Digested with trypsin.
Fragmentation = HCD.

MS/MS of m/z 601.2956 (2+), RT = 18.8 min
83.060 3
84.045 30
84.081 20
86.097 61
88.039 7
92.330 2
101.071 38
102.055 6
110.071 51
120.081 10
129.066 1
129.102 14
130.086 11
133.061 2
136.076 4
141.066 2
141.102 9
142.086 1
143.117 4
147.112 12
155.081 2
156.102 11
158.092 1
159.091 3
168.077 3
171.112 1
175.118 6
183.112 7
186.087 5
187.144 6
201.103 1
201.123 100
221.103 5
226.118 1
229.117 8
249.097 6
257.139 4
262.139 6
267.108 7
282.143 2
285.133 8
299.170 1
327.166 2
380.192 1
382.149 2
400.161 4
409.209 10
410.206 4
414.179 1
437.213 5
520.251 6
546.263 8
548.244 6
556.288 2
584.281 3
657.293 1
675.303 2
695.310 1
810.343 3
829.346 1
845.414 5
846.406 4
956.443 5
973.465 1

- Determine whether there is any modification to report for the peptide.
  No, there is none to report.

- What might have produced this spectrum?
  DIQGLEHFDK [confident]

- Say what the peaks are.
  84.05 Imm-E-H2O, 84.08 Imm-K-NH3, 86.10 Imm-L/I, 88.04 a1+, 101.07 Imm-Q, 102.06 Imm-E, 110.07 Imm-H, 120.08 Imm-F, 129.10 y1-H2O+, 130.09 y1-NH3+, 143.12 int GL-CO, 147.11 y1+, 158.09 int QG-CO, 171.11 int GL, 186.09 int QG, 201.12 a2+, 229.12 b2+, 249.10 int EH-H2O, 257.14 int HF-CO, 262.14 y2+, 267.11 int EH, 285.13 int HF, 299.17 int IQG, 380.19 int LEH, 400.16 int HFD, 409.21 y3+, 414.18 int EHF, 437.21 int GLEH, 546.26 y4+, 657.29 y5-H2O+, 675.30 y5+, 845.41 y7+, 956.44 y8-NH3+, 973.47 y8+

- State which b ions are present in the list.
  b2.

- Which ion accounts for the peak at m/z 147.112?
  m/z 147.112 is labelled y1+, which refers to the last residue (K), charge 1+.

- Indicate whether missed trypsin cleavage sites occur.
  No, none.

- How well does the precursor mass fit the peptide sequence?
  Against the calculated m/z of 601.2960, the error is -0.7 ppm.